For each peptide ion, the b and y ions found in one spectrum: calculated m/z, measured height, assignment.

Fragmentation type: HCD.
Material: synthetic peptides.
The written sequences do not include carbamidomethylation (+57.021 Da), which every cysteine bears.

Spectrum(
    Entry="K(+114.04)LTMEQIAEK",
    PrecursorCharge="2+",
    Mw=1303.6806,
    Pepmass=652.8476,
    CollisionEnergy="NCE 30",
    Mz=[147.113,276.155,347.193,356.229,423.213,457.277,460.277,588.317,717.378,845.419,848.418,949.466,958.503,1029.540,1062.550,1158.582],
    RelativeIntensity=[20,9,23,23,1,12,9,13,17,8,22,100,6,5,19,4],
    ann=["y1","y2","y3","b2","b6^2","b3","y4","b4","y6","b6","y7","y8","b7","b8","y9","b9"]
)

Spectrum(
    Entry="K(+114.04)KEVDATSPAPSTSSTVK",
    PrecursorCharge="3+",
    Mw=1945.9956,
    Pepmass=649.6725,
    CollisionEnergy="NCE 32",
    Mz=[147.113,246.181,357.693,371.240,393.211,403.716,434.261,439.235,443.735,487.251,487.761,500.283,521.293,531.277,535.777,571.296,599.351,622.341,709.373,714.378,785.415,806.425,877.463,886.463,973.495,974.515,1061.547,1141.585],
    RelativeIntensity=[3,1,2,4,3,44,2,3,4,5,17,2,4,4,2,2,4,7,17,7,12,100,17,12,26,57,7,5],
    ann=["y1","y2","b5^2","b2","b6^2","y8^2","y4","y9^2","b7^2","b8^2","y10^2","b3","y5","y11^2","b9^2","b10^2","b4","y6","y7","b5","b6","y8","y9","b7","b8","y10","y11","b10"]
)

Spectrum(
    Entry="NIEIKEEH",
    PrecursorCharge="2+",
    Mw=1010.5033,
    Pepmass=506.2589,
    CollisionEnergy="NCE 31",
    Mz=[156.077,228.134,285.119,328.174,357.177,392.695,414.162,449.237,470.261,542.257,655.341,727.398,784.384,856.441,897.468],
    RelativeIntensity=[35,43,16,4,24,10,22,25,3,37,43,4,100,5,4],
    ann=["y1","b2","y2","y5^2","b3","y6^2","y3","y7^2","b4","y4","y5","b6","y6","b7","y7"]
)

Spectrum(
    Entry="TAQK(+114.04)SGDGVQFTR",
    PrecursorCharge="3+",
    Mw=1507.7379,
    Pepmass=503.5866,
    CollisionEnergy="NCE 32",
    Mz=[173.092,175.119,276.167,301.151,325.685,423.235,543.289,551.294,604.805,630.321,650.362,668.834,707.383,802.369,822.410,859.390,879.432,958.459,966.464],
    RelativeIntensity=[24,13,12,4,1,43,2,100,7,5,8,3,24,3,9,7,16,1,26],
    ann=["b2","y1","y2","b3","y5^2","y3","b4","y4","y10^2","b5","y5","y11^2","y6","b7","y7","b8","y8","b9","y9"]
)

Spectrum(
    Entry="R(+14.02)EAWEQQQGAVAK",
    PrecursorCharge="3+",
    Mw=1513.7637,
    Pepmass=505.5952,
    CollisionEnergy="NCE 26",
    Mz=[147.113,218.150,279.145,300.167,317.218,343.666,371.204,407.696,415.230,445.277,471.725,557.283,564.265,573.336,599.784,686.326,701.394,814.384,829.453,942.443],
    RelativeIntensity=[8,19,19,3,10,21,43,14,3,53,8,100,5,52,5,85,40,28,16,5],
    ann=["y1","y2","b4^2","b2","y3","b5^2","b3","b6^2","y8^2","y5","b7^2","b4","b9^2","y6","b10^2","b5","y7","b6","y8","b7"]
)

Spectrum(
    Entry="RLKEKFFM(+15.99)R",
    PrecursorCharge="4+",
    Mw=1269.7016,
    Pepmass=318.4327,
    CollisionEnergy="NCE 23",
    Mz=[175.119,199.647,235.115,264.169,268.169,270.192,291.814,308.649,317.192,322.154,328.216,334.513,372.207,372.697,398.287,401.750,437.218,469.223,475.285,501.266,527.330,616.291,744.386],
    RelativeIntensity=[15,3,4,9,5,100,1,5,4,32,18,7,7,34,19,16,64,23,5,10,3,34,2],
    ann=["y1","b3^2","y3^2","b4^2","b6^3","b2","y6^3","y4^2","b7^3","y2","b5^2","y7^3","y8^3","y5^2","b3","b6^2","y6^2","y3","b7^2","y7^2","b4","y4","y5"]
)

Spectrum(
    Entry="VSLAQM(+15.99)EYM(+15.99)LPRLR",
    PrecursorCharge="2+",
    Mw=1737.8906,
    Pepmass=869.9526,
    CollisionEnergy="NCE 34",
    Mz=[175.119,187.108,288.203,300.192,371.229,444.304,482.773,499.287,541.357,547.295,646.323,654.441,775.365,820.418,964.540,1093.582],
    RelativeIntensity=[100,31,20,29,41,5,16,18,49,7,8,23,17,12,12,7],
    ann=["y1","b2","y2","b3","b4","y3","y7^2","b5","y4","y8^2","b6","y5","b7","y13^2","y7","y8"]
)